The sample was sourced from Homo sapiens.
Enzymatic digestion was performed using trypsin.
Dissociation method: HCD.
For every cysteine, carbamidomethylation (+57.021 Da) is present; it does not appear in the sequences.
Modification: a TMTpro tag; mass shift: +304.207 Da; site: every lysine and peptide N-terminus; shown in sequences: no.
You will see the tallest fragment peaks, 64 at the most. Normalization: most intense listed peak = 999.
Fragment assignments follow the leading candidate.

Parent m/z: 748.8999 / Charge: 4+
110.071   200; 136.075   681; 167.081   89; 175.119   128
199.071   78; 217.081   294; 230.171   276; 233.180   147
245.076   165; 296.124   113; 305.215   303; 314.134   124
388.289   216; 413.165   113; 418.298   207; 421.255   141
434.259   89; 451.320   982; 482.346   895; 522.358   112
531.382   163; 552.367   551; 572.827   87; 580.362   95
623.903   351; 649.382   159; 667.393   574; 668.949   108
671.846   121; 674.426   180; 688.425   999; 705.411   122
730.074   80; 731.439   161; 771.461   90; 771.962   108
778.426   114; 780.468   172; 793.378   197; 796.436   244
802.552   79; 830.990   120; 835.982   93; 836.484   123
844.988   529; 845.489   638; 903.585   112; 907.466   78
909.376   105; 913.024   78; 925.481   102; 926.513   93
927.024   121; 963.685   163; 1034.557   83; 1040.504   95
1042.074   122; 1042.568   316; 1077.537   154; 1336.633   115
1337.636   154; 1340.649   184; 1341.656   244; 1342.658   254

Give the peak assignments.
| m/z | ion |
|---|---|
| 451.320 | y1 +K |
| 552.367 | y2 +T |
| 667.393 | y3 +D |
| 796.436 | y4 +E |
| 925.481 | y5 +E |
| 1040.504 | y6 +D |
| 418.298 | b1 +L |
| 531.382 | b2 +L |
| 963.685 | b3 +K |
| 482.346 | b3 2+ |
| 623.903 | b6 2+ +PGE |
| 688.425 | b7 2+ +E |
| 780.468 | b9 2+ +PS |
| 844.988 | b10 2+ +E |
| 926.513 | b11 2+ +Y |
| 1034.557 | b13 2+ +TD |
| 649.382 | y3-H2O |
| 778.426 | y4-H2O |
| 907.466 | y5-H2O |
| 522.358 | b4-NH3 2+ |
| 771.461 | b9-H2O 2+ |
| 835.982 | b10-H2O 2+ |
| 199.071 | int SE-H2O |
| 217.081 | int SE |
| 245.076 | int DE |
| 296.124 | int EPS-H2O |
| 314.134 | int EPS |
| 413.165 | int PGEE |
| 136.075 | immonium Y |
| 305.215 | intact tag |
| 771.962 | b9-H2O 2+ 13C |
| 836.484 | b10-H2O 2+ 13C |
| 845.489 | b10 2+ 13C |

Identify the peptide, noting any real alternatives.
LLKPGEEPSEYTDEEDTK
Estimated confidence: 99%
Next best: -

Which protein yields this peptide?
Membrane-associated progesterone receptor component 2 (PGRMC2, O15173), residues 200 to 217.